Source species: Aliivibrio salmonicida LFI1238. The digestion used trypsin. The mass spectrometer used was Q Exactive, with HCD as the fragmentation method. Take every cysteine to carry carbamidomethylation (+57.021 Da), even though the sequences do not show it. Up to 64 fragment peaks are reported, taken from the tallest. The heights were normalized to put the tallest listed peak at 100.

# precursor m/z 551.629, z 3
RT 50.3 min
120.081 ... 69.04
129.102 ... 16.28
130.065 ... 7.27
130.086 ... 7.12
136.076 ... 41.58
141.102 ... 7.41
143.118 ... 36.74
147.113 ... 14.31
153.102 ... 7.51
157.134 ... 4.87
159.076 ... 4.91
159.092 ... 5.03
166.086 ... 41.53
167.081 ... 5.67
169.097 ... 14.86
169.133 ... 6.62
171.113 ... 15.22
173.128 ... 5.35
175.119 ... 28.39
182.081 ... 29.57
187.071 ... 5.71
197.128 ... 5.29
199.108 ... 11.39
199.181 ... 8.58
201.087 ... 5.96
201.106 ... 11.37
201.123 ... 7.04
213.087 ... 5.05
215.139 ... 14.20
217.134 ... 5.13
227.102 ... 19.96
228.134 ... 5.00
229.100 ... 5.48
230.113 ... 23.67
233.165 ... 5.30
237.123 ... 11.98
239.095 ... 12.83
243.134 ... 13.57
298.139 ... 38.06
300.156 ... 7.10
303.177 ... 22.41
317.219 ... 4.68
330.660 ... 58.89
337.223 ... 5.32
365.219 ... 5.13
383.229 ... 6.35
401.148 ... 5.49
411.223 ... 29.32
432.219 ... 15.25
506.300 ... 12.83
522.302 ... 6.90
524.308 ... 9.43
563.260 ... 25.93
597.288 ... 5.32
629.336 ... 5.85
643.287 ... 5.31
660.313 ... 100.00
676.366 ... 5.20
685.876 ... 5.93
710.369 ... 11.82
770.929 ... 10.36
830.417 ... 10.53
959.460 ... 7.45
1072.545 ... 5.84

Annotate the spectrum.
143.12 [a(2)+], 153.10 [b(2)-H2O+], 171.11 [b(2)+], 175.12 [y(1)+], 298.14 [internal PAE], 300.16 [internal IEG], 303.18 [y(2)+], 330.66 [y(5)++], 411.22 [internal LPAE], 432.22 [y(3)+], 524.31 [internal PAELI], 563.26 [y(4)+], 643.29 [y(5)-NH3+], 660.31 [y(5)+], 830.42 [y(7)+], 959.46 [y(8)+], 1072.55 [y(9)+]

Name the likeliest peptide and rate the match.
{"GLPAELIEGLPMEQR": "secure"}

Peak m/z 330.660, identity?
m/z 330.660 is labelled y(5)++, which refers to the last 5 residues (PMEQR), charge 2+.

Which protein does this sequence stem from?
tRNA (cytidine(34)-2'-O)-methyltransferase (yibK, B6EN65), residues 110 to 124.

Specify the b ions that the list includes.
b2.